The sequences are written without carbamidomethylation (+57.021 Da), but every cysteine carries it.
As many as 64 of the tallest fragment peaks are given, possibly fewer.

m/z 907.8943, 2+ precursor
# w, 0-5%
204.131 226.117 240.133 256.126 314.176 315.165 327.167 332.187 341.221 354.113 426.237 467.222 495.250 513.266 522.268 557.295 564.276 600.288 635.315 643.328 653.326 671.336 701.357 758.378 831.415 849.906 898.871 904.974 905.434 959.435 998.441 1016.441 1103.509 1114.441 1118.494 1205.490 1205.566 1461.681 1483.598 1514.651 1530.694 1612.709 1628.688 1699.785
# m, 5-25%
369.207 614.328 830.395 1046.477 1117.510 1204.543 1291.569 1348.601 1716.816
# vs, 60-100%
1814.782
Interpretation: SVS[Phospho]LGSSASEESGPQQGK
Est. probability: 75%
Not ruled out: S[Phospho]VSLGSSASEESGPQQGK - 20%
Too few site-determining ions to place the modification firmly.
Observed mass: 1813.774 Da
Fragment assignments (first sequence):
- y2, 204.131
- y3, 332.187
- y5, 557.295
- y6, 614.328
- y7, 701.357
- y8, 830.395
- y9, 959.435
- y10, 1046.477
- y11, 1117.510
- y12, 1204.543
- y13, 1291.569
- y14, 1348.601
- y15, 1461.681
- y16, 1628.688
- b3, 354.113
- b11, 1114.441
- b15, 1483.598
- y3-NH3, 315.165
- y16-H3PO4, 1530.694
- b3-H3PO4, 256.126
- b4-H3PO4, 369.207
- b5-H3PO4, 426.237
- b6-H3PO4, 513.266
- b7-H3PO4, 600.288
- b8-H3PO4, 671.336
- b9-H3PO4, 758.378
- b11-H3PO4, 1016.441
- parent-H2O++, 898.871
- parent, 1814.782
- internal PQ, 226.117

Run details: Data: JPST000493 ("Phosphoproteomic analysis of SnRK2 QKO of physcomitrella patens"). The study looks for phosphoproteins that act downstream of SnRK2 protein kinases in abscisic acid (ABA) signalling in the moss Physcomitrella patens. Phosphoproteomes of a SnRK2 quadruple knockout mutant were measured by label-free LC-MS/MS, presumably alongside wild type. The digestion used trypsin. Mass spectrometer: TripleTOF 5600.